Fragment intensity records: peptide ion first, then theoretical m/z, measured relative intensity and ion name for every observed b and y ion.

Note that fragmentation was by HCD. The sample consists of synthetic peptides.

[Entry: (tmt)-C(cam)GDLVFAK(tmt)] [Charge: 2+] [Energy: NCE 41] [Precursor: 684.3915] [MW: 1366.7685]
376.276 [27] y1
390.201 [15] b1
447.222 [5] b2
447.313 [23] y2
562.249 [100] b3
594.381 [31] y3
675.333 [45] b4
693.450 [11] y4
774.402 [33] b5
806.534 [12] y5
921.470 [14] b6
978.582 [5] y7
992.507 [5] b7

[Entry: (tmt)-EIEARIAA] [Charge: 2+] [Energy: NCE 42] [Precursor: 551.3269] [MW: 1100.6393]
161.092 [19] y2
274.176 [3] y3
359.213 [57] b1
414.742 [66] b5++
430.277 [23] y4
471.285 [10] b6++
472.297 [51] b2
501.314 [75] y5
506.803 [7] b7++
601.339 [100] b3
630.357 [12] y6
672.377 [35] b4
743.441 [32] y7
828.478 [1] b5

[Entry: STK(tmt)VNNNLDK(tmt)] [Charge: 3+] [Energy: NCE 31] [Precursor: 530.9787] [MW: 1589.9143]
376.276 [96] y1
437.253 [5] b6++
491.303 [100] y2
494.275 [12] b7++
546.345 [22] b3
550.817 [6] b8++
604.387 [34] y3
645.413 [15] b4
718.430 [16] y4
759.456 [10] b5
832.473 [11] y5
873.499 [5] b6
946.516 [5] y6

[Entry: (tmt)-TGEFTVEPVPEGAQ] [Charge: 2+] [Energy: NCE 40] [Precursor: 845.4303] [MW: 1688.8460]
147.076 [88] y1
218.114 [17] y2
275.135 [13] y3
331.218 [37] b1
388.239 [10] b2
404.178 [7] y4
501.230 [68] y5
517.282 [66] b3
664.350 [53] b4
765.398 [100] b5
864.466 [49] b6
993.509 [72] b7
1090.562 [24] b8
1189.630 [7] b9

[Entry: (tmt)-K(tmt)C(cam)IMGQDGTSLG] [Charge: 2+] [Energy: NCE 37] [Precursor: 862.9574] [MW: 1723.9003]
189.123 [8] y2
276.155 [2] y3
587.428 [18] b1
588.835 [25] b6++
646.349 [100] b7++
674.859 [39] b8++
725.383 [19] b9++
747.459 [13] b2
768.899 [9] b10++
860.543 [11] b3
991.583 [9] b4
1048.605 [7] b5
1176.663 [3] b6
1291.690 [6] b7
1348.712 [2] b8

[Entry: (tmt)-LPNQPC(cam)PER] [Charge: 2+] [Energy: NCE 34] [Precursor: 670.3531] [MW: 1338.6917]
175.119 [22] y1
343.254 [100] b1
401.214 [7] y3
440.307 [1] b2
499.230 [7] y8++
554.350 [5] b3
561.245 [1] y4
658.298 [16] y5
682.409 [23] b4
786.356 [3] y6
900.399 [3] y7
939.492 [8] b6
997.452 [72] y8
1165.587 [4] b8

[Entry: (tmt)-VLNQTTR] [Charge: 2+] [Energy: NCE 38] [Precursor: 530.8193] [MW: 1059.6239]
175.119 [100] y1
276.167 [14] y2
329.239 [79] b1
377.214 [8] y3
442.323 [34] b2
556.366 [43] b3
619.316 [12] y5
684.424 [57] b4
732.400 [83] y6
785.472 [32] b5

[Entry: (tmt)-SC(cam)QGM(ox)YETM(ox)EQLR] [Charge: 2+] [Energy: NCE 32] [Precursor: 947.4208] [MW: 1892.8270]
175.119 [100] y1
288.203 [10] y2
317.202 [68] b1
416.262 [80] y3
477.233 [57] b2
545.304 [15] y4
605.291 [65] b3
662.313 [45] b4
692.340 [19] y5
793.387 [32] y6
809.348 [26] b5
922.430 [17] y7
972.412 [36] b6
1085.493 [18] y8
1101.454 [58] b7
1202.502 [22] b8

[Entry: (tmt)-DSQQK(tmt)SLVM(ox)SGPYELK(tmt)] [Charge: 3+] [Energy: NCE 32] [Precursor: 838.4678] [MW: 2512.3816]
345.197 [31] b1
376.276 [61] y1
432.229 [6] b2
439.763 [8] y5++
468.274 [4] y6++
489.360 [36] y2
523.306 [20] b5++
560.288 [7] b3
566.822 [38] b6++
618.402 [24] y3
623.364 [97] b7++
672.898 [100] b8++
688.346 [10] b4
746.416 [30] b9++
781.466 [11] y4
789.932 [23] b10++
818.442 [28] b11++
878.518 [47] y5
913.529 [4] y12++
935.540 [42] y6
948.500 [6] b13++
1013.022 [15] b14++
1022.572 [35] y7
1069.564 [8] b15++
1085.103 [10] y15++
1132.636 [8] b6
1169.607 [21] y8
1245.720 [7] b7
1268.676 [8] y9
1344.789 [8] b8

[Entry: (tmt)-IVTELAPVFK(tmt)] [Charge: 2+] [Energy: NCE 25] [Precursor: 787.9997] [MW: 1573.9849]
343.254 [42] b1
376.276 [21] y1
442.323 [34] b2
523.344 [14] y2
543.370 [9] b3
672.413 [25] b4
719.465 [100] y4
785.497 [45] b5
790.502 [41] y5
856.534 [81] b6
903.586 [19] y6
1032.629 [7] y7
1052.655 [5] b8
1133.677 [16] y8
1199.724 [6] b9
1232.745 [21] y9